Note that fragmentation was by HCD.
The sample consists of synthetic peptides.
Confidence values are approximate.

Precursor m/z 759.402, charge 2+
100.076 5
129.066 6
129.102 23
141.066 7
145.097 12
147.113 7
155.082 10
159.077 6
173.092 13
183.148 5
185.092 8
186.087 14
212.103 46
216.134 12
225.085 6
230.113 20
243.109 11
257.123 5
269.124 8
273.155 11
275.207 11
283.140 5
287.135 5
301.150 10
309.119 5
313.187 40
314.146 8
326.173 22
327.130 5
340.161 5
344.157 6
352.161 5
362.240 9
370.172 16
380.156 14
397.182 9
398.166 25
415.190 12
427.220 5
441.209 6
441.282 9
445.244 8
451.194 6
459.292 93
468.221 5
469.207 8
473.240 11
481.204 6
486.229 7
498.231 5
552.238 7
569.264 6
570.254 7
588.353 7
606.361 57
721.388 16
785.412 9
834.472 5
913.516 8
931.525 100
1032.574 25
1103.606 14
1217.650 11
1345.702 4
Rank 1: ATGANATPLDFPSKK (0.99)
Modifications: none; Calculated monoisotopic mass: 1516.7886 Da; Intensity explained: 87%
Peak labels:
GA internal: 129.066
y1-H2O: 129.102
TG-H2O internal: 141.066
a2: 145.097
y1: 147.113
b2-H2O: 155.082
TG internal: 159.077
b2: 173.092
PS internal: 185.092
AN internal: 186.087
b3-H2O: 212.103
SK internal: 216.134
b3: 230.113
GAN internal: 243.109
ANA internal: 257.123
NAT-H2O internal: 269.124
a4: 273.155
y2: 275.207
b4-H2O: 283.140
NAT internal: 287.135
b4: 301.150
PSK internal: 313.187
GANA internal: 314.146
PLD internal: 326.173
TGAN internal: 344.157
y3: 362.240
b5-H2O: 397.182
b5-NH3: 398.166
b5: 415.190
TPLD internal: 427.220
y4-H2O: 441.282
y4: 459.292
b6-H2O: 468.221
b6-NH3: 469.207
PLDF internal: 473.240
b6: 486.229
b7-H2O: 569.264
b7-NH3: 570.254
y5-H2O: 588.353
y5: 606.361
y6: 721.388
y7: 834.472
y8-H2O: 913.516
y8: 931.525
y9: 1032.574
y10: 1103.606
y11: 1217.650
y13: 1345.702